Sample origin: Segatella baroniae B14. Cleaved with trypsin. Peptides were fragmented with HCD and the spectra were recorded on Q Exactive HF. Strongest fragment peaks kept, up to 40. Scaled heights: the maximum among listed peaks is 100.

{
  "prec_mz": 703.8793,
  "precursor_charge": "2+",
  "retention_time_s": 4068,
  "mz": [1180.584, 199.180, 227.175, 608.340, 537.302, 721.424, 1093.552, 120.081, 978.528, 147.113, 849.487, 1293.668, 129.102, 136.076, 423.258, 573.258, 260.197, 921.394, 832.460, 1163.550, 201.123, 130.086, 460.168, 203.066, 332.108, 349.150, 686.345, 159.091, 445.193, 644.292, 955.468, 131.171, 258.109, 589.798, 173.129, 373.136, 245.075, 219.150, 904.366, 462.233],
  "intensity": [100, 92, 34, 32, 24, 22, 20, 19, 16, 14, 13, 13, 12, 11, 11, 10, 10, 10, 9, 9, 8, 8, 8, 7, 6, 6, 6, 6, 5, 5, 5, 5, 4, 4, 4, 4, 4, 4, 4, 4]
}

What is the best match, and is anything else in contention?
#1 ILSDEQLANYLK: 99%

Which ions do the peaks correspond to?
147.113: y1+; 260.197: y2+; 423.258: y3+; 537.302: y4+; 608.340: y5+; 721.424: y6+; 849.487: y7+; 978.528: y8+; 1093.552: y9+; 1180.584: y10+; 1293.668: y11+; 227.175: b2+; 129.102: y1-H2O+; 130.086: y1-NH3+; 832.460: y7-NH3+; 1163.550: y10-NH3+; 199.180: a2+; 173.129: int LS-CO; 201.123: int LS; 203.066: int SD; 245.075: int DE; 258.109: int EQ; 332.108: int SDE; 349.150: int ANY; 373.136: int DEQ; 445.193: int LSDE; 460.168: int SDEQ; 462.233: int LANY; 136.076: Imm-Y

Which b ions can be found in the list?
b2.

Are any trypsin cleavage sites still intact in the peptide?
Zero.